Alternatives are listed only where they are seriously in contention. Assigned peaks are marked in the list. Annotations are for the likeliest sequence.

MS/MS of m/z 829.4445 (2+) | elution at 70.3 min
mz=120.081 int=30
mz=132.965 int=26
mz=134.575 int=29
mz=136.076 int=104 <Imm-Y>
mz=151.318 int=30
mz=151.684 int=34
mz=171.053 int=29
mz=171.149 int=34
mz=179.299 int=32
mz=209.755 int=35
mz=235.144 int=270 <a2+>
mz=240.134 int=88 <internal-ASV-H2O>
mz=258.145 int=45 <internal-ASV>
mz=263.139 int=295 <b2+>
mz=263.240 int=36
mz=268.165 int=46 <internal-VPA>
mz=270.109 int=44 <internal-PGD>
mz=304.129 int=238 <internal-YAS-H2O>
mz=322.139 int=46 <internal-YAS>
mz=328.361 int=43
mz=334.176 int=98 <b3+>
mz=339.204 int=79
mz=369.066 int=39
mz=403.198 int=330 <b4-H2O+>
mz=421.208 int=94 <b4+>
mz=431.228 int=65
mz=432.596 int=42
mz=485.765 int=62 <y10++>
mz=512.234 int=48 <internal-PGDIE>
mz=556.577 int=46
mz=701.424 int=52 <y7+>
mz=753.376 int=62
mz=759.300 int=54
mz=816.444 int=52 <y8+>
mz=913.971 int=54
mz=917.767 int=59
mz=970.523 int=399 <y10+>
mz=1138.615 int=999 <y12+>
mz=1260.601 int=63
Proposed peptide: VYASVPAPGDIEGALAK - fairly confident
Chemical formula: C75H120N18O24
Error: +1.3 ppm
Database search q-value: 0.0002
From protein: DUF2092 domain-containing protein (THSYN_31830, A0A2K8UIW4)
Protein positions: 115-131
Species: Candidatus Thiodictyon
Measured neutral mass: 1656.874 Da
Residues the ladder does not order: V1-Y2, P6-A7, P8-G9, I11-K17

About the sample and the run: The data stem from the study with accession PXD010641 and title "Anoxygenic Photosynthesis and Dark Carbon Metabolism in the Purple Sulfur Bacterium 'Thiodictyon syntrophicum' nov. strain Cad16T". Source species: Candidatus Thiodictyon syntrophicum str. Cad16. The sample: strain: Cad16T; genome: GCA_002813775.1; material: cells from in situ dialysis bag culture; medium: autotrophic Pfennig's medium II; setting: Lake Cadagno chemocline, in situ. The digest was prepared with trypsin. Fragmentation was carried out by HCD, with Q Exactive as the instrument.